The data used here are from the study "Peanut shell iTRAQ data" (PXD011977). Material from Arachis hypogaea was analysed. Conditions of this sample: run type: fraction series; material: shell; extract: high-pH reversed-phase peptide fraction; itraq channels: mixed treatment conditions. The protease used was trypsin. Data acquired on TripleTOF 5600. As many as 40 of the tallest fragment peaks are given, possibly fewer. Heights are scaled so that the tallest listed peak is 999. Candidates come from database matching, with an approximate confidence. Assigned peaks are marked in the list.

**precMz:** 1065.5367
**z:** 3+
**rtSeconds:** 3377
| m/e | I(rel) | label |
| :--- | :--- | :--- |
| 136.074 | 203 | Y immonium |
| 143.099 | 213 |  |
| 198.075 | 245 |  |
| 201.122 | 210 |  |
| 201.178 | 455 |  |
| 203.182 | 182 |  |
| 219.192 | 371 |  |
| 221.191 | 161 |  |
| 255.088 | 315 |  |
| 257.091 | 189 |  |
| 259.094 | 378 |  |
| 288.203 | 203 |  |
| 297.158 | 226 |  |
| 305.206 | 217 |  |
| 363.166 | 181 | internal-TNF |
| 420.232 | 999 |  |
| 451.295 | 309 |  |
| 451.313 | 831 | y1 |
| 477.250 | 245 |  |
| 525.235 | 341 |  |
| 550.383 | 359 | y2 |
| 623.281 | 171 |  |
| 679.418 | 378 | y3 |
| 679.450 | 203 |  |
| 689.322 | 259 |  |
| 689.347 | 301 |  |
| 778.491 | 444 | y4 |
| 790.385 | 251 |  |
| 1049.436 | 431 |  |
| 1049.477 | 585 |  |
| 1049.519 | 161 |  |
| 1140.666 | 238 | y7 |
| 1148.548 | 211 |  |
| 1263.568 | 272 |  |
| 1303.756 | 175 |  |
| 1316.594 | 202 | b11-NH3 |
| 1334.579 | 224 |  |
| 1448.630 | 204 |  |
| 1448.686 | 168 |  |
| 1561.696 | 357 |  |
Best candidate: [+304.2054]-NGPDTSGDVDANLSLMYTNFVEVK[+304.2054]
How sure: 60%
Other possibilities: n/a
Measured neutral mass: 3193.588 Da